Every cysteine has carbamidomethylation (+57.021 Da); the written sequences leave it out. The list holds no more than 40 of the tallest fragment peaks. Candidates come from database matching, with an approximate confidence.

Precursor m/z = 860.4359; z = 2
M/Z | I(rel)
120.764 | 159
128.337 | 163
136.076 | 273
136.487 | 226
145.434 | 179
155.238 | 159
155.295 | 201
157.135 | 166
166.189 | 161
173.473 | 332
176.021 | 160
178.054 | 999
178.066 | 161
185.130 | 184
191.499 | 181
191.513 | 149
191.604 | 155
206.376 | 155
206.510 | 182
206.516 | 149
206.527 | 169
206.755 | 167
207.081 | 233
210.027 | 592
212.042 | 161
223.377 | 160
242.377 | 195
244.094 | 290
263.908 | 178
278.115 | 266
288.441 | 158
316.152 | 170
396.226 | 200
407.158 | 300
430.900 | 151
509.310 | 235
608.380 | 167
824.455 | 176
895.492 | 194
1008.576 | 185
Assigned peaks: [(207.081, "y2 +MG"), (185.130, "b2 +AL"), (824.455, "b8"), (895.492, "b9 +A"), (1008.576, "b10 +I"), (157.135, "a2"), (136.076, "immonium Y")]
Best hit: ALSLDPNLAIVYNEMG - 0.80
Precursor neutral mass: 1718.857 Da

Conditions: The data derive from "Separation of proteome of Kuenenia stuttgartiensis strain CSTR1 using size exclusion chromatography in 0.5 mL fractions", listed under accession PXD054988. The sample originates from Candidatus Kuenenia stuttgartensis. Conditions of this sample: run type: fraction series; strain: CSTR1; material: cell extract; extract: size exclusion fraction F3 (0.5 mL); fraction: F3. The protease here was trypsin. For these measurements the instrument was Orbitrap Fusion and fragmentation was done by HCD.